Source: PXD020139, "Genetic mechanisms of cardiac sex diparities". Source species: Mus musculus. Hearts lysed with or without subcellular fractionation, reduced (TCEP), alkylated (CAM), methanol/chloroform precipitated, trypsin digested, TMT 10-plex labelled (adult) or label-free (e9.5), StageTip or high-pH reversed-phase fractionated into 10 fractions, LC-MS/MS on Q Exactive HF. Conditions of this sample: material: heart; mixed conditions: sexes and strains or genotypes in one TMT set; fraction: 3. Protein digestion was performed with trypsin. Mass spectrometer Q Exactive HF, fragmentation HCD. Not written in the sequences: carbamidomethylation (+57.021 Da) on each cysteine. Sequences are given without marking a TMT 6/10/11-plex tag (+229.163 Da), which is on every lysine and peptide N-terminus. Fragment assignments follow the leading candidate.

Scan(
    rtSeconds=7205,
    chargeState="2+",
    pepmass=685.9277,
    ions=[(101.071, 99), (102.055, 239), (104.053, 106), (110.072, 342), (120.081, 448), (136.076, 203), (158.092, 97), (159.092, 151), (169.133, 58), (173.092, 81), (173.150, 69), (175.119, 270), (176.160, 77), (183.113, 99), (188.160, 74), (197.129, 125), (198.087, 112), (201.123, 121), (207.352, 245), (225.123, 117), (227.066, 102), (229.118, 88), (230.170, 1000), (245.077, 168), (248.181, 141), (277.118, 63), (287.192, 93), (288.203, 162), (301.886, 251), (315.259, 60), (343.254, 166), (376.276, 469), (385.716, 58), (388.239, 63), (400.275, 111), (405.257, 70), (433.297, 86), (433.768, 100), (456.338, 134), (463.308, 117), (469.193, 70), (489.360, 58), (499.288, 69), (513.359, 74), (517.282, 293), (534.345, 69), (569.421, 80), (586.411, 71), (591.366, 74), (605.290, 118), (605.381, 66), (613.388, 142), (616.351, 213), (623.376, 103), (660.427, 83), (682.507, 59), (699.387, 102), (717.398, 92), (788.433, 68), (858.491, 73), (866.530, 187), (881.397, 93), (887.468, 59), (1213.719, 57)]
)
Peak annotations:
ion	m/z
intact tag	230.170
y1	376.276
Imm-F	120.081
y2	463.308
b2	400.275
b1	287.192
b4	660.427
b3	513.359
y5	858.491
Potential peptides:
1) GLLFFTSK (high)
Mods: only the fixed ones | Mass error: +2.4 ppm | Explained intensity: 27% | Protein: Sp110 nuclear body protein (Sp110, Q8BVK9) | Residues: 430-437 | Species: Mus musculus | Measured neutral mass: 1369.841 Da | Residues whose order the peaks leave open: F5-T6